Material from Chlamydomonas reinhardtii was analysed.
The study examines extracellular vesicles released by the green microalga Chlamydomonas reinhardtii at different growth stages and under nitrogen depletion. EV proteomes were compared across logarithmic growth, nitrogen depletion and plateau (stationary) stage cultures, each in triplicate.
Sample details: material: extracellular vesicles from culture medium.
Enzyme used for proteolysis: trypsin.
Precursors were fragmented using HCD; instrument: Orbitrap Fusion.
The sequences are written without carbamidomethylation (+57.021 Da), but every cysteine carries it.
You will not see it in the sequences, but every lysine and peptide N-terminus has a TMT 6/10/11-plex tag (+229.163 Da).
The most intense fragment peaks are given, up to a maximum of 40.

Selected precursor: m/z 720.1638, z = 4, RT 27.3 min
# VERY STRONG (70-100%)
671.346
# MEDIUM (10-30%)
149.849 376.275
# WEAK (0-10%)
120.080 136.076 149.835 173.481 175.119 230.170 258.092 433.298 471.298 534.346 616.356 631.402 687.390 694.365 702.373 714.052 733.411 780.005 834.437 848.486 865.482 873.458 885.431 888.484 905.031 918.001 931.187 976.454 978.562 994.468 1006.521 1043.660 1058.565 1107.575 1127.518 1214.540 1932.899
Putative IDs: {"EDAQTVANNFASKPLATATIK": "probable"}
Mods: only the fixed ones; Theoretical neutral mass: 2876.6216 Da; Precursor mass error: +1.6 ppm; Matched intensity: 15%; Bonds covered: 5 of 20; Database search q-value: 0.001; Precursor neutral mass: 2876.626 Da
Fragment ions: imm(F) = 120.080 | tag ion = 230.170 | y1 = 376.275 | y11^2 = 780.005 | b6 = 873.458 | b13^2 = 918.001 | y8 = 1043.660 | b16^2 = 1058.565